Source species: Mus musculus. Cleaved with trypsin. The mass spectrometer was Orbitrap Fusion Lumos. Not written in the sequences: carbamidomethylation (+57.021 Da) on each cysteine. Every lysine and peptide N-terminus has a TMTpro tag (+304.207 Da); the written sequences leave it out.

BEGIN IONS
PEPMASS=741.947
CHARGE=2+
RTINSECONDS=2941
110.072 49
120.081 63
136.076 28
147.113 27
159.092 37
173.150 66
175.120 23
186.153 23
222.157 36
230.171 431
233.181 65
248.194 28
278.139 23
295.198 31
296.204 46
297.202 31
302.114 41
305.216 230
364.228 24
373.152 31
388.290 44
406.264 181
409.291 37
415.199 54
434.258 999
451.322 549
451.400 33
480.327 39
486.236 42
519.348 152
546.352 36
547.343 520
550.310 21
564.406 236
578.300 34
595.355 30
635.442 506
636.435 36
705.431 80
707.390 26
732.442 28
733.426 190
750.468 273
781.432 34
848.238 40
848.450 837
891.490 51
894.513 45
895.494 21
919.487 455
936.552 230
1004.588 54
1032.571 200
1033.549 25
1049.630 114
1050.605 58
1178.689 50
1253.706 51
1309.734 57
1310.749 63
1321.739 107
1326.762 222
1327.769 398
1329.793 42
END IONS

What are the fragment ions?
451.32 [y1 +K]; 564.41 [y2 +L]; 635.44 [y3 +A]; 750.47 [y4 +D]; 936.55 [y5 +W]; 1049.63 [y6 +I]; 434.26 [b1 +E]; 547.34 [b2 +I]; 733.43 [b3 +W]; 848.45 [b4 +D]; 919.49 [b5 +A]; 1032.57 [b6 +L]; 406.26 [a1]; 519.35 [a2]; 705.43 [a3]; 891.49 [a5]; 302.11 [internal WD]; 373.15 [internal WDA]; 415.20 [internal IWD]; 486.24 [internal IWDA]; 159.09 [W immonium]; 305.22 [cleaved tag]

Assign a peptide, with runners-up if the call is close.
EIWDALK (very high)

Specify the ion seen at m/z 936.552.
m/z 936.552 corresponds to y5, i.e. the last 5 residues (WDALK), charge 1+.